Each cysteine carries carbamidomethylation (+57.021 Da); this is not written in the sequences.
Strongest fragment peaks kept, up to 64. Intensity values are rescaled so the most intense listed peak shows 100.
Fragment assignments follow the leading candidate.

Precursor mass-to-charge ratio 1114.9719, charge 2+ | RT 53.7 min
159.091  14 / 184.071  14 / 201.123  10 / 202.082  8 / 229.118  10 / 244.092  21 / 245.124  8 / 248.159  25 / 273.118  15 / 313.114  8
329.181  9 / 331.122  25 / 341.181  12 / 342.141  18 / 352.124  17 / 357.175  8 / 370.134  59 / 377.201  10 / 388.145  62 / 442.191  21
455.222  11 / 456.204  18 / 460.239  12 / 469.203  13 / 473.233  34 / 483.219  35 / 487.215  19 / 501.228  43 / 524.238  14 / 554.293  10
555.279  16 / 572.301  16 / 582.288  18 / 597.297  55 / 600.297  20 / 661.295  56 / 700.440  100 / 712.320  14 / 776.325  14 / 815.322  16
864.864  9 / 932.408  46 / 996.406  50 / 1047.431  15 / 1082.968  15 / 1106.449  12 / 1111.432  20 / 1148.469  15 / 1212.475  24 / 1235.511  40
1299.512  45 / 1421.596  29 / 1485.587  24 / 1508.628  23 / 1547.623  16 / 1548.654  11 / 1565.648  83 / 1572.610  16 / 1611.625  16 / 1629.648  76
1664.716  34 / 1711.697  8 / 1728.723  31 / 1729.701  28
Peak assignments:
248.159 y2
377.201 y3
524.238 y4
661.295 y5
776.325 y6
996.406 y8
1111.432 y9
1212.475 y10
1299.512 y11
1485.587 y12
1572.610 y13
1629.648 y14
815.322 y14++
1728.723 y15
864.864 y15++
202.082 b3
273.118 b4
388.145 b5
501.228 b6
600.297 b7
460.239 y4-CH4SO
597.297 y5-CH4SO
712.320 y6-CH4SO
932.408 y8-CH4SO
1047.431 y9-CH4SO
1235.511 y11-CH4SO
1421.596 y12-CH4SO
1508.628 y13-CH4SO
1565.648 y14-CH4SO
1611.625 y14-H2O
1664.716 y15-CH4SO
1711.697 y15-NH3
184.071 b3-H2O
370.134 b5-H2O
483.219 b6-H2O
582.288 b7-H2O
245.124 a4
473.233 a6
572.301 a7
1082.968 prec-CH4SO++
1106.449 prec-NH3++
201.123 internal DI-CO
229.118 internal DI
244.092 internal GAD
331.122 internal SGAD
357.175 internal GADI
159.091 imm. W
Hits:
#1 GSGADIVGSWSTDGYDHM(+15.99)ESK(+14.02) [low, 60%]
#2 GSGADIVGSWSTDGYDHM(+15.99)E(+14.02)SK [very low, 20%]
#3 anything else [very low, 20%]
Precursor neutral mass: 2227.929 Da

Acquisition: Species: Phaeocystis antarctica. The study examines how the Antarctic haptophyte Phaeocystis antarctica responds to a matrix of iron and vitamin B12 conditions, testing whether it requires B12. Cultures were analysed by label-free shotgun proteomics with proteogenomics, which detected a B12-independent methionine synthase fusion protein (MetE-fusion). Digestion was done with trypsin. Instrument of acquisition: Q Exactive.